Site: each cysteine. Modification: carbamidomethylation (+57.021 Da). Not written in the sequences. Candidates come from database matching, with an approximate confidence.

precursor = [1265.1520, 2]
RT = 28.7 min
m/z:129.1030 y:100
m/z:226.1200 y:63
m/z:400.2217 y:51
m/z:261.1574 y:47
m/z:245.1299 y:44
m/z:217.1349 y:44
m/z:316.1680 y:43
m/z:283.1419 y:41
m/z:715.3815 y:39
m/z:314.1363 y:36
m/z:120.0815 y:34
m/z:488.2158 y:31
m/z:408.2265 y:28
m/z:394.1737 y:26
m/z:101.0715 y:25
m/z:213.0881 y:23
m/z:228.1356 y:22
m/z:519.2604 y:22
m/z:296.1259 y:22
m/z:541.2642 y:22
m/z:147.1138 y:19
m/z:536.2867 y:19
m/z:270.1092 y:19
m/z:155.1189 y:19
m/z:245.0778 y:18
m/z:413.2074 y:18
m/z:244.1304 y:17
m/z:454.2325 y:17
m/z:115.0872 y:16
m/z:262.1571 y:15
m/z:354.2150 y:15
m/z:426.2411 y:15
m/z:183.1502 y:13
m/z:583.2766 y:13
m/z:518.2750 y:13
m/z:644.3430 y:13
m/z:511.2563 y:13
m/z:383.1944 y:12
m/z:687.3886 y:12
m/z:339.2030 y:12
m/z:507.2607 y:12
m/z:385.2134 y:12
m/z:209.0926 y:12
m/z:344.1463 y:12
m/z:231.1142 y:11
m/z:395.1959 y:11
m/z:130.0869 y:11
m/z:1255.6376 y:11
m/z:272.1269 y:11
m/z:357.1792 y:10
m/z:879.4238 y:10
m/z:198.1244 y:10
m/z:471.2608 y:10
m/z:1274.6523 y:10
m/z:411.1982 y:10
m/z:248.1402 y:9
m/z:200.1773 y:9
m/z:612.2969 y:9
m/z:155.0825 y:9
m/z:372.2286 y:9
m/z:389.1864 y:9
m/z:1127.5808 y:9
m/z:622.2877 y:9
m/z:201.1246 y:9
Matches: {"KVGDPFAPDTVQGPQIDEVQFNK": 0.90}
Mass error: +13.7 ppm
Explained intensity: 61%
Cleavages seen: 10 of 22
Precursor neutral mass: 2528.289 Da
Residues the ladder does not order: K1-D4, P5-F6, P8-V11, G13-I16, D17-V19
Ion assignments: imm(Q) (101.07); imm(F) (120.08); y(1)-H2O (129.10); y(1)-NH3 (130.09); y(1) (147.11); a(2) (200.18); y(2)-NH3 (244.13); y(2) (261.16); int. GDP (270.11); int. VGD (272.13); int. QGP (283.14); int. PDT-H2O (296.13); int. PDT (314.14); int. PFA (316.17); int. PQI (339.20); int. DEV (344.15); int. QID (357.18); a(4) (372.23); b(4)-NH3 (383.19); b(4) (400.22); y(3) (408.23); int. QGPQ (411.20); int. PDTV (413.21); int. PQID (454.23); y(4)-H2O (518.28); y(4)-NH3 (519.26); y(4) (536.29); int. PDTVQ (541.26); int. PQIDE (583.28); b(6) (644.34); a(7) (687.39); b(7) (715.38); y(7) (879.42); b(11) (1127.58); b(12) (1255.64); y(11) (1274.65)

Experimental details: Species listed for the study: Rattus norvegicus and Clonorchis sinensis. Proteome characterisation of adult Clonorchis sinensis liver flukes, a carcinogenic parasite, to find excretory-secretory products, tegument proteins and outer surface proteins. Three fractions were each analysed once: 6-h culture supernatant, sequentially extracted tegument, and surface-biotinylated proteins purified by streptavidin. Proteolysis: trypsin. The peptides were measured on LTQ Orbitrap Elite.